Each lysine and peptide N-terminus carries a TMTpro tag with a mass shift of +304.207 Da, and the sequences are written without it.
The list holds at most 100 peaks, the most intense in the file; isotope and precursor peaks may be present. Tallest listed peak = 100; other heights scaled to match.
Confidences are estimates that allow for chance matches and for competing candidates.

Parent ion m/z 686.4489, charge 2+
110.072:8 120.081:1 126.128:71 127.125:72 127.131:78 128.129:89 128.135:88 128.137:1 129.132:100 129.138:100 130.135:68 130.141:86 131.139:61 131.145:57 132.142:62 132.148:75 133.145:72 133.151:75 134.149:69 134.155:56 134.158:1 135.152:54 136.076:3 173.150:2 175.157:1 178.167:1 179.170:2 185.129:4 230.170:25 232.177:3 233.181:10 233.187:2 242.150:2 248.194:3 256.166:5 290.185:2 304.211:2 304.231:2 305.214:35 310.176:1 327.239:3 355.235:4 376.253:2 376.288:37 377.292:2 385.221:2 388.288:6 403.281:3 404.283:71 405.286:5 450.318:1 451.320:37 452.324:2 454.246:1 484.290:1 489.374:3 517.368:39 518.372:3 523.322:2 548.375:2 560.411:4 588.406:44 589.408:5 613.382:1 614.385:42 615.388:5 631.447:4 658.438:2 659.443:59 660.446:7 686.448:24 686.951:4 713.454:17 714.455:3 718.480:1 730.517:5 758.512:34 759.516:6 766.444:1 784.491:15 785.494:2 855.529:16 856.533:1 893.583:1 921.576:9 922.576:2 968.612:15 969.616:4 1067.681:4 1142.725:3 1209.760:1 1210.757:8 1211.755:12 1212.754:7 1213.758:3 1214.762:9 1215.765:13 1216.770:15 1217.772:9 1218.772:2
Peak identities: 451.320 y1 +K, 614.385 y2 +Y, 713.454 y3 +V, 784.491 y4 +A, 855.529 y5 +A, 968.612 y6 +L, 404.283 b1 +V, 517.368 b2 +L, 588.406 b3 +A, 659.443 b4 +A, 758.512 b5 +V, 921.576 b6 +Y, 376.288 a1, 489.374 a2, 560.411 a3, 631.447 a4, 730.517 a5, 893.583 a6, 686.448 precursor 2+, 185.129 LA internal, 242.150 AAV internal, 256.166 LAA internal, 355.235 LAAV internal, 136.076 imm(Y), 305.214 cleaved tag, 126.128 tag reporter, 127.125 tag reporter, 127.131 tag reporter, 128.129 tag reporter, 128.135 tag reporter, 128.137 tag reporter, 129.132 tag reporter, 129.138 tag reporter, 130.135 tag reporter, 130.141 tag reporter, 131.139 tag reporter, 131.145 tag reporter, 132.142 tag reporter, 132.148 tag reporter, 133.145 tag reporter, 133.151 tag reporter, 134.149 tag reporter, 134.155 tag reporter, 134.158 tag reporter, 135.152 tag reporter, 377.292 a1 M+1, 405.286 b1 M+1, 452.324 y1 M+1, 518.372 b2 M+1, 589.408 b3 M+1, 615.388 y2 M+1, 660.446 b4 M+1, 686.951 precursor 2+ M+1, 714.455 y3 M+1, 759.516 b5 M+1, 785.494 y4 M+1, 856.533 y5 M+1, 922.576 b6 M+1, 969.616 y6 M+1
Assignment: VLAAVYK [0.99]
Chemical formula: C53[13C]14H112N10[15N]4O15
Mass error: +3.6 ppm
Explained intensity: 91%
Backbone bonds with an ion: 6 of 6
Order taken from the database: none

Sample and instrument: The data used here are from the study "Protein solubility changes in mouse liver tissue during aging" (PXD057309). The sample was prepared from Mus musculus. Liver fractions run on short gels, in-gel trypsin digestion, TMT 18-plex labelling, pooled, basic pH reverse-phase offline fractionation, nano C18 acidic LC-MS/MS (90 min) in data-dependent HCD mode. Recorded for this sample: run type: fraction series; material: liver; fraction: 15. The protease used was trypsin. Peptides were fragmented with HCD and the spectra were recorded on Orbitrap Exploris 480.